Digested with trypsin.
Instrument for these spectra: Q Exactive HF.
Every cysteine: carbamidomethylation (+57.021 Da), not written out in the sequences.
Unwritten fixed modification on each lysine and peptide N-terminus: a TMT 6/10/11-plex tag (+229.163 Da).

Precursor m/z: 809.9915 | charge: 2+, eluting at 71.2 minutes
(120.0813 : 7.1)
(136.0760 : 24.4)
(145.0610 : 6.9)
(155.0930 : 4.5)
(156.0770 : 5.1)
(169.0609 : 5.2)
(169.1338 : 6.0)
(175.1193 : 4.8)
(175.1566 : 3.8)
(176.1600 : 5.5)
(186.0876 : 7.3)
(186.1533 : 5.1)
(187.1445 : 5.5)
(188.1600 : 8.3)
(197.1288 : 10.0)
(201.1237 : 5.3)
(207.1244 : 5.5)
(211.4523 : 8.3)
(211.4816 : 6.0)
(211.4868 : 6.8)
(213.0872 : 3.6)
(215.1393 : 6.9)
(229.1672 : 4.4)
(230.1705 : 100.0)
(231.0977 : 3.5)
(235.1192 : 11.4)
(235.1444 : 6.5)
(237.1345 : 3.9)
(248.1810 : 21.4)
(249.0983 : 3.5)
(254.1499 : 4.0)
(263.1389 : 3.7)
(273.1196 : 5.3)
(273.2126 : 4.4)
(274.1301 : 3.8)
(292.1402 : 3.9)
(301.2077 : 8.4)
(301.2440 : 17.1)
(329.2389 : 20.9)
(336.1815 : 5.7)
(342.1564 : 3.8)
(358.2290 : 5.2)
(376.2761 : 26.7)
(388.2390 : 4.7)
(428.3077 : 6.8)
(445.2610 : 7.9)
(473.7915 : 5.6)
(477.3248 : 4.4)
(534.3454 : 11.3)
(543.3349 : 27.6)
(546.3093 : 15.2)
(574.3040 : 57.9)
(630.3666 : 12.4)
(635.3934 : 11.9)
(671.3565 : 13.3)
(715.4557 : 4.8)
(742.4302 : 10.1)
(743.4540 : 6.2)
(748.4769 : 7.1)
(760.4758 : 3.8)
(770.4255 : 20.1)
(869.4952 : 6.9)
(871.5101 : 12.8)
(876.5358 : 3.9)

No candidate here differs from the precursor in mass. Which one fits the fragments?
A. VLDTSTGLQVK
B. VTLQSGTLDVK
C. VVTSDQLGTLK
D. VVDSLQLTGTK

D: VVDSLQLTGTK. b and y ions matched in the spectrum: 2 for A, 2 for B, 3 for C and 12 for D.

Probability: 0.99
Interpreted peaks:
ion	m/z
cleaved tag	230.1705
a1	301.2440
b1	329.2389
y1	376.2761
b2	428.3077
y2	477.3248
y3	534.3454
b3	543.3349
b4	630.3666
y4	635.3934
a5	715.4557
b5	743.4540
y5	748.4769
b6	871.5101
y6	876.5358